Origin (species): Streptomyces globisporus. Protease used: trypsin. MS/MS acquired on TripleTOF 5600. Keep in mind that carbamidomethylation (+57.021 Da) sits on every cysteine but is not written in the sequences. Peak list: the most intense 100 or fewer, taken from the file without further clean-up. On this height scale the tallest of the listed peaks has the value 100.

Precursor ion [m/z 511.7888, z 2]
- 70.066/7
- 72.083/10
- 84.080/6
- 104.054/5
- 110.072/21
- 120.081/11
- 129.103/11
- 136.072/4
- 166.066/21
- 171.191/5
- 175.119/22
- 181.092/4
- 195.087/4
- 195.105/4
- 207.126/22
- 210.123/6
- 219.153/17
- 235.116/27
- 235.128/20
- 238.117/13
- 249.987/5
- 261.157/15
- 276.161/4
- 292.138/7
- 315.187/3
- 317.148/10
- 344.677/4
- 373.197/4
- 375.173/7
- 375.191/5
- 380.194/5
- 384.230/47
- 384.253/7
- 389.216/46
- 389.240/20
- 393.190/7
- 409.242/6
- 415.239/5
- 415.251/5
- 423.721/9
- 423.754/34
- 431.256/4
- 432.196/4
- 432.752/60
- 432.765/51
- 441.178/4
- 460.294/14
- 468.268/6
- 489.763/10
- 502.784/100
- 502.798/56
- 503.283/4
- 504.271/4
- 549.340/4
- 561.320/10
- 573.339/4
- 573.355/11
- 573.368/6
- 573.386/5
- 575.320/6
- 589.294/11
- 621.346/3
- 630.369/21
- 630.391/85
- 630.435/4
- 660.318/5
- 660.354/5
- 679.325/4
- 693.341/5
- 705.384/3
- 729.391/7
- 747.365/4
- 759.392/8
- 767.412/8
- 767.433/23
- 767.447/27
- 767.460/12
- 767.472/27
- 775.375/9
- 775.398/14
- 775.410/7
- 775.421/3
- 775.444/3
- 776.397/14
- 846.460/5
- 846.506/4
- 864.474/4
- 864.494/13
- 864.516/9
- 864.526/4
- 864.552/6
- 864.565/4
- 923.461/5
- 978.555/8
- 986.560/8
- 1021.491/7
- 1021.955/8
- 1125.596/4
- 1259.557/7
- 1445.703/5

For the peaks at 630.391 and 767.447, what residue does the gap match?
Taking the difference yields 137.056, in agreement with histidine (H), residue mass 137.059.

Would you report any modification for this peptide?
No, none.

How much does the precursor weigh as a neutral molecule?
1021.563 Da. Working: subtract the proton mass 1.00728 from the m/z, then multiply by 2.

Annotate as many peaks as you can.
70.066: immonium P
110.072: immonium H
175.119: y1
238.117: b3-H2O
292.138: internal-PHG
375.173: b4-H2O
384.230: y7²⁺
393.190: b4
423.754: y8-H2O²⁺
432.196: b5-H2O
432.752: y8²⁺
460.294: y4
502.784: parent-H2O²⁺
503.283: parent-H2O²⁺+i
573.368: y5
630.391: y6
729.391: b8-H2O
767.447: y7
846.506: y8-H2O
864.516: y8

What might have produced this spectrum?
GTPHGLALTR
Confidence in the match: 0.99